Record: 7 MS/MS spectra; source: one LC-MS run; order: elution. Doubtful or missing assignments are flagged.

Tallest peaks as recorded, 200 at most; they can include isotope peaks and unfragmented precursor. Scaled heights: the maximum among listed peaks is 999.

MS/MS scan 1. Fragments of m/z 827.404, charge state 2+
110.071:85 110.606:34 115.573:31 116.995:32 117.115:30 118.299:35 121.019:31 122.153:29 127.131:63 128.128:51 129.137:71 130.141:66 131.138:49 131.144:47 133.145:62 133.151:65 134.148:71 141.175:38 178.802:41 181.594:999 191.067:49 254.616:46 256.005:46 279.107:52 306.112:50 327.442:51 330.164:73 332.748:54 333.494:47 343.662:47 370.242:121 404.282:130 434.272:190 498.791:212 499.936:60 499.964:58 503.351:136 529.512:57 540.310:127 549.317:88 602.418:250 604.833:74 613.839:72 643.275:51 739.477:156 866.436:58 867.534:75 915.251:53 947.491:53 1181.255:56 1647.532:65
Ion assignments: b1 404.282, b2 503.351, b3 602.418, b4 739.477, b5 867.534, b5++ 434.272, b6++ 498.791, b7++ 549.317, b8++ 613.839, y3-H3PO4 330.164, b7-H2O++ 540.310, b8-H2O++ 604.833, Imm-H 110.071, tag reporter 127.131, tag reporter 128.128, tag reporter 129.137, tag reporter 130.141, tag reporter 131.138, tag reporter 131.144, tag reporter 133.145, tag reporter 133.151, tag reporter 134.148
Interpretation: (tmtpro)-VVVHQETEIS(ph)E
Confidence: 0.90
Could also be: (tmtpro)-VVVHQET(ph)EISE (confidence 0.10)
The peaks do not settle the modification site.
Theoretical neutral mass: 1652.7983 Da
Source protein: Protein 4.1 (Epb41, P48193)
Position in protein: 847-857
Specificity: one end was not made by the enzyme

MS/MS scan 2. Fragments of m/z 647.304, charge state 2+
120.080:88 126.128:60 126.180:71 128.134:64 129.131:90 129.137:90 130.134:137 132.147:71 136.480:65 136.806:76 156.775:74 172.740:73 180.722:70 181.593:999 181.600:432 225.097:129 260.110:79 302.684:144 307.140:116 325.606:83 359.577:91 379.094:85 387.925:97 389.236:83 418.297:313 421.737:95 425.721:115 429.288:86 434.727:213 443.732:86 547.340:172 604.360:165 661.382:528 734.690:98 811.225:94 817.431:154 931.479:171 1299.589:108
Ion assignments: b1 418.297, b2 547.340, b3 604.360, b4 661.382, b6-H3PO4 817.431, b7-H3PO4 931.479, Imm-F 120.080, tag reporter 126.128, tag reporter 128.134, tag reporter 129.131, tag reporter 129.137, tag reporter 130.134, tag reporter 132.147
Interpretation: (tmtpro)-IEGGSS(ph)NVF
Confidence: 0.65
Could also be: (tmtpro)-IEGGS(ph)SNVF (confidence 0.35)
The peaks do not settle the modification site.

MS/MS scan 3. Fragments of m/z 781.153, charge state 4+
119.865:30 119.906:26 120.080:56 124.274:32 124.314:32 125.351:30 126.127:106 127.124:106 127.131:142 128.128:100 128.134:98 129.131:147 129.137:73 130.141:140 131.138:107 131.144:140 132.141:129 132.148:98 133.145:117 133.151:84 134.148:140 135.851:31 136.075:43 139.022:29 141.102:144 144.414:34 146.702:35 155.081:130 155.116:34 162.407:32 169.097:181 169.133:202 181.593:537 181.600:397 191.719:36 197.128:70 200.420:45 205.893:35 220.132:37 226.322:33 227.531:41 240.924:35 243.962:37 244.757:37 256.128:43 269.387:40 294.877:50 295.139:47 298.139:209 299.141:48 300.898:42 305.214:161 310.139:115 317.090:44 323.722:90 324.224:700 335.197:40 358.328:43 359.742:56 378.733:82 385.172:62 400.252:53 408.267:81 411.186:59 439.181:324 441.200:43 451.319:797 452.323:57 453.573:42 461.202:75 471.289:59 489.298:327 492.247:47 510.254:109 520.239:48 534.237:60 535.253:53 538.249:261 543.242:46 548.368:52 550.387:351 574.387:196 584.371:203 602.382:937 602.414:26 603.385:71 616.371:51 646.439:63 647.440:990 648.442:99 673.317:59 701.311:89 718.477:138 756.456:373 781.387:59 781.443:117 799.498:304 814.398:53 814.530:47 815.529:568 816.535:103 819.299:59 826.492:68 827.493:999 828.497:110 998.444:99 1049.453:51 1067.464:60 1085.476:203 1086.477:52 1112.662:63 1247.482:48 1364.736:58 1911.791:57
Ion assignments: y1 451.319, y2 550.387, y3 647.440, y3++ 324.224, y4 718.477, y4++ 359.742, y5 815.529, y5++ 408.267, y8 1112.662, b2 489.298, b3 602.382, b5 756.456, b6 827.493, b11 1364.736, b2-H2O 471.289, b3-H2O 584.371, a3 574.387, a6 799.498, int(AP-CO) 141.102, int(PG) 155.081, int(AP) 169.097, int(PV-CO) 169.133, int(PV) 197.128, int(PAE) 298.139, int(PPD) 310.139, int(PPDE) 439.181, int(PDEV) 441.200, int(PGAPPD) 535.253, int(PPDEV) 538.249, int(PPDEVY) 701.311, Imm-Y 136.075, intact tag 305.214, tag reporter 126.127, tag reporter 127.124, tag reporter 127.131, tag reporter 128.128, tag reporter 128.134, tag reporter 129.131, tag reporter 129.137, tag reporter 130.141, tag reporter 131.138, tag reporter 131.144, tag reporter 132.141, tag reporter 132.148, tag reporter 133.145, tag reporter 133.151, tag reporter 134.148, int(PAE) isotope 299.141, y1 isotope 452.323, b3 isotope 603.385, y3 isotope 648.442, y5 isotope 816.535, b6 isotope 828.497
Interpretation: (tmtpro)-PSLPGAPPDEVYLSDS(ph)PAEPAPVK(tmtpro)
Confidence: 0.65
Could also be: (tmtpro)-PSLPGAPPDEVYLS(ph)DSPAEPAPVK(tmtpro) (confidence 0.20); (tmtpro)-PSLPGAPPDEVY(ph)LSDSPAEPAPVK(tmtpro) (confidence 0.10)
The peaks do not settle the modification site.
Source protein: Synaptopodin 2-like protein (Synpo2l, Q8BWB1)
Position in protein: 162-185

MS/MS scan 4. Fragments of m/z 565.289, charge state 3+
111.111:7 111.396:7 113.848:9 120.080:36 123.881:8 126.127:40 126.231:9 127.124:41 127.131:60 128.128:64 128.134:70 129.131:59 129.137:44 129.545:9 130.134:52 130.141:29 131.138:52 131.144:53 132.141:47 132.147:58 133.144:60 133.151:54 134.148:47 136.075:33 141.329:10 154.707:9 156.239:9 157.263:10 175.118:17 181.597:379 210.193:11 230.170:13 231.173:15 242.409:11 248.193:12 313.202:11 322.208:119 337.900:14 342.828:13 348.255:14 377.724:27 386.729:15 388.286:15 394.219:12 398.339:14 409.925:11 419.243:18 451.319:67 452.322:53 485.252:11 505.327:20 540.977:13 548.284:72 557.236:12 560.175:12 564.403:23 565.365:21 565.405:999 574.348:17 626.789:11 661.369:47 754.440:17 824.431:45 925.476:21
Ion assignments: y1 175.118, y3 419.243, y4 548.284, y5 661.369, y6 824.431, y7 925.476, b2 505.327, b3-H3PO4 574.348, Imm-Y 136.075, tag reporter 126.127, tag reporter 127.124, tag reporter 127.131, tag reporter 128.128, tag reporter 128.134, tag reporter 129.131, tag reporter 129.137, tag reporter 130.134, tag reporter 130.141, tag reporter 131.138, tag reporter 131.144, tag reporter 132.141, tag reporter 132.147, tag reporter 133.144, tag reporter 133.151, tag reporter 134.148
Interpretation: (tmtpro)-SLS(ph)PTYIELMR
Confidence: 0.98
Could also be: n/a
Theoretical neutral mass: 1692.8483 Da
Source protein: Titin (Ttn, A2ASS6)
Position in protein: 34063-34073

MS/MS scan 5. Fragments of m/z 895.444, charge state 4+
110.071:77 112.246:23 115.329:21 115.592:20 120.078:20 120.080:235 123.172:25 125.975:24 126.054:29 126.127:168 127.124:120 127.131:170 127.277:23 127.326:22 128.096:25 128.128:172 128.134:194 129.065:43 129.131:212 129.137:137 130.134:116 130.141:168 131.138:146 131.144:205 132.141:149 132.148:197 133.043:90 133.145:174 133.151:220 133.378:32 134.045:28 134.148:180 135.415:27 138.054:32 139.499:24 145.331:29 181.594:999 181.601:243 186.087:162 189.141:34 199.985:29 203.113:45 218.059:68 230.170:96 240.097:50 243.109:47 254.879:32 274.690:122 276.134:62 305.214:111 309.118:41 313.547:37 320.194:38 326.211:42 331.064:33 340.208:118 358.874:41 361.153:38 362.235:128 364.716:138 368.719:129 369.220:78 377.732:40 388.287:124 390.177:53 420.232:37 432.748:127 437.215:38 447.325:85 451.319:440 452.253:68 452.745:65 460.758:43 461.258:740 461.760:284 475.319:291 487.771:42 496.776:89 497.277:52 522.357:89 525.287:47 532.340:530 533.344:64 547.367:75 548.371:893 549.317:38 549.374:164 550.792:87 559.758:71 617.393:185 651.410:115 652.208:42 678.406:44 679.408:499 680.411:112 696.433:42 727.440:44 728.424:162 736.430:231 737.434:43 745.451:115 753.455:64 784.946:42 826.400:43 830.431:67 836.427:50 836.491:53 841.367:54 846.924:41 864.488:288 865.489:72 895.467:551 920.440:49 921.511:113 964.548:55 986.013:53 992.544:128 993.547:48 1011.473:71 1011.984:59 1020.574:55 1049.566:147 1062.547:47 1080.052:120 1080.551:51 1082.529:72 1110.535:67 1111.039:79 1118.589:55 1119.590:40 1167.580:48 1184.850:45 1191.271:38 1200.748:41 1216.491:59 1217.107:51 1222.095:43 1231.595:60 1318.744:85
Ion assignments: y1 451.319, y2 548.371, y2++ 274.690, b1 362.235, b2 475.319, b3 532.340, b4 679.408, b5 736.430, b6 864.488, b7 921.511, b8 992.544, b9 1049.566, b20++ 1110.535, y3-H3PO4 617.393, y4-H3PO4 745.451, y4-NH3 826.400, y6-H3PO4 1020.574, y9-H3PO4 1318.744, y11-H3PO4++ 784.946, y15-H3PO4++ 986.013, y17-H3PO4++ 1080.052, b22-H2O++ 1222.095, a2 447.325, a4 651.410, a6 836.491, a8 964.548, int(GA) 129.065, int(GQ) 186.087, int(GC(cam)) 218.059, int(GQG) 243.109, int(QF) 276.134, int(C(cam)LS) 361.153, int(GFGQ) 390.177, int(GEHL) 437.215, Imm-H 110.071, Imm-F 120.080, Imm-C(cam) 133.043, intact tag 305.214, tag reporter 126.127, tag reporter 127.124, tag reporter 127.131, tag reporter 128.128, tag reporter 128.134, tag reporter 129.131, tag reporter 129.137, tag reporter 130.134, tag reporter 130.141, tag reporter 131.138, tag reporter 131.144, tag reporter 132.141, tag reporter 132.148, tag reporter 133.145, tag reporter 133.151, tag reporter 134.148, b3 isotope 533.344, y2 isotope 549.374, b4 isotope 680.411, b5 isotope 737.434, b6 isotope 865.489, b8 isotope 993.547, y17-H3PO4++ isotope 1080.551, b20++ isotope 1111.039
Interpretation: (tmtpro)-GIGFGQGAGC(cam)LSTDTGEHLGLQFQQS(ph)PK(tmtpro)
Confidence: 0.99
Could also be: n/a
Theoretical neutral mass: 3577.7522 Da
Source protein: Cysteine and glycine-rich protein 3 (Csrp3, P50462)
Position in protein: 70-97

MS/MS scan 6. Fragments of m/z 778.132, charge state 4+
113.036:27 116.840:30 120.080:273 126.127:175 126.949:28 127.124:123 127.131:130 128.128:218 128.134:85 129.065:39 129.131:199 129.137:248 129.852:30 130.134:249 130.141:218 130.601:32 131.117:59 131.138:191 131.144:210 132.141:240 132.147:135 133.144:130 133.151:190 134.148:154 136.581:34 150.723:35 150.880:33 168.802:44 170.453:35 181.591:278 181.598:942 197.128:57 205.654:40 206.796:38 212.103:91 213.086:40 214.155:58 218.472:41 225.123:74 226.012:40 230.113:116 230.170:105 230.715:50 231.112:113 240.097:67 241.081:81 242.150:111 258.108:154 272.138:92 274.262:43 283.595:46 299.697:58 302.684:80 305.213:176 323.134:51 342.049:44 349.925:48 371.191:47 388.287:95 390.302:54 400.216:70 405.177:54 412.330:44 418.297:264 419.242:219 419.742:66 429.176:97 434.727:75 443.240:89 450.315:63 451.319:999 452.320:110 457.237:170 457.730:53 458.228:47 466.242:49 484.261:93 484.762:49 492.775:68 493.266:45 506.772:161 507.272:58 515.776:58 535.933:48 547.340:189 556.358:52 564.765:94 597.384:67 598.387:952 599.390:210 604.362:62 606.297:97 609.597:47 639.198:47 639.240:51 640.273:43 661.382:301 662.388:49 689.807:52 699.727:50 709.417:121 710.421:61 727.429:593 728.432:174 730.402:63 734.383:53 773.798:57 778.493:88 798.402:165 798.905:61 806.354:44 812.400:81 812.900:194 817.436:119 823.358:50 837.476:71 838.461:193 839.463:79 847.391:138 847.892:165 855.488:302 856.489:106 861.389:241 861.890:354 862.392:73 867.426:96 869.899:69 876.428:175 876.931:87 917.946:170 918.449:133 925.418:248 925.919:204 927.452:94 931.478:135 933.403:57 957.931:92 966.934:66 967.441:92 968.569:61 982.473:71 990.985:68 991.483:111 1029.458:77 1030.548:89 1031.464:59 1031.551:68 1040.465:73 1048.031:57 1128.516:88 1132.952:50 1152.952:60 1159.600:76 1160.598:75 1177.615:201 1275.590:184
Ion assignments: y1 451.319, y2 598.387, y2++ 299.697, y3 727.429, y13++ 925.418, b1 418.297, b5 1030.548, b5++ 515.776, y3-H2O 709.417, y13-H3PO4++ 876.428, y15-H3PO4++ 990.985, y15-NH3++ 1031.464, b3-H2O++ 400.216, b5-H2O++ 506.772, a1 390.302, Imm-F 120.080, intact tag 305.213, tag reporter 126.127, tag reporter 127.124, tag reporter 127.131, tag reporter 128.128, tag reporter 128.134, tag reporter 129.131, tag reporter 129.137, tag reporter 130.134, tag reporter 130.141, tag reporter 131.138, tag reporter 131.144, tag reporter 132.141, tag reporter 132.147, tag reporter 133.144, tag reporter 133.151, tag reporter 134.148, y1 isotope 452.320, b5-H2O++ isotope 507.272, y2 isotope 599.390, y3-H2O isotope 710.421, y3 isotope 728.432, y13-H3PO4++ isotope 876.931, y13++ isotope 925.919, y15-H3PO4++ isotope 991.483, b5 isotope 1031.551
Interpretation: (tmtpro)-LY(ph)RGRTQEETDDPS(ph)VIGEFK(tmtpro) with an M+1 precursor
Confidence: 0.25
Could also be: (tmtpro)-LY(ph)RGRTQEET(ph)DDPSVIGEFK(tmtpro) with an M+1 precursor (confidence 0.15); anything else (confidence 0.60)
The peaks do not settle the modification site.

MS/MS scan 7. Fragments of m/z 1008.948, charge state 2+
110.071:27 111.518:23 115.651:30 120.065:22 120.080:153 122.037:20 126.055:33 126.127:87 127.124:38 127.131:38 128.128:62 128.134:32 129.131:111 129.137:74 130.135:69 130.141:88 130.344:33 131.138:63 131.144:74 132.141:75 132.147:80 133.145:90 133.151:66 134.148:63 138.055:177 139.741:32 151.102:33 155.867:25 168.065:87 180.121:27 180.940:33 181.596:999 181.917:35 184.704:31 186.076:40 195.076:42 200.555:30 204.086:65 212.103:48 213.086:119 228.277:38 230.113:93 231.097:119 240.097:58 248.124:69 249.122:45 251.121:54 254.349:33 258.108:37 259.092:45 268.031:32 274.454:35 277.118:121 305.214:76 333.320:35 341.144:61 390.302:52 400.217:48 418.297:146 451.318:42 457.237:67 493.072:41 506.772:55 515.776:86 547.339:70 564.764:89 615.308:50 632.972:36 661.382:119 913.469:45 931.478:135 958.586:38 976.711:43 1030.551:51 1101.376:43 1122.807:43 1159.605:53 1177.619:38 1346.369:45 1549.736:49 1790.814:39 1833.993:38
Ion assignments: y1 120.065, y2 248.124, b1 418.297, b2 547.339, b4 661.382, y2-H2O 230.113, y2-NH3 231.097, b7-H3PO4 931.478, b8-H3PO4 1030.551, b9-H3PO4 1177.619, a1 390.302, Imm-F 120.080, intact tag 305.214, tag reporter 126.127, tag reporter 127.124, tag reporter 127.131, tag reporter 128.128, tag reporter 128.134, tag reporter 129.131, tag reporter 129.137, tag reporter 130.135, tag reporter 130.141, tag reporter 131.138, tag reporter 131.144, tag reporter 132.141, tag reporter 132.147, tag reporter 133.145, tag reporter 133.151, tag reporter 134.148
Interpretation: (tmtpro)-IEGGSS(ph)NVFSMFEQT
Confidence: 0.65
Could also be: (tmtpro)-IEGGS(ph)SNVFSMFEQT (confidence 0.35)
The peaks do not settle the modification site.

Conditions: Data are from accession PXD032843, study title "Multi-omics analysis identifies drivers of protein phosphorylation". This sample is of Mus musculus origin. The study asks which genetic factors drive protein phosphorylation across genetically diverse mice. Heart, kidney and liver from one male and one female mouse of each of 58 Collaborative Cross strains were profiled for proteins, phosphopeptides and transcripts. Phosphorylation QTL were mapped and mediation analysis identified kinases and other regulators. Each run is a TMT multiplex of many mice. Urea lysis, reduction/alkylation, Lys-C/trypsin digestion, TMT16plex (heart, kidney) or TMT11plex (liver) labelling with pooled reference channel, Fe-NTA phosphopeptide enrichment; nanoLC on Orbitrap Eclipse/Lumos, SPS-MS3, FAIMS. The enzyme used for digestion was trypsin. Fragmentation mode: HCD.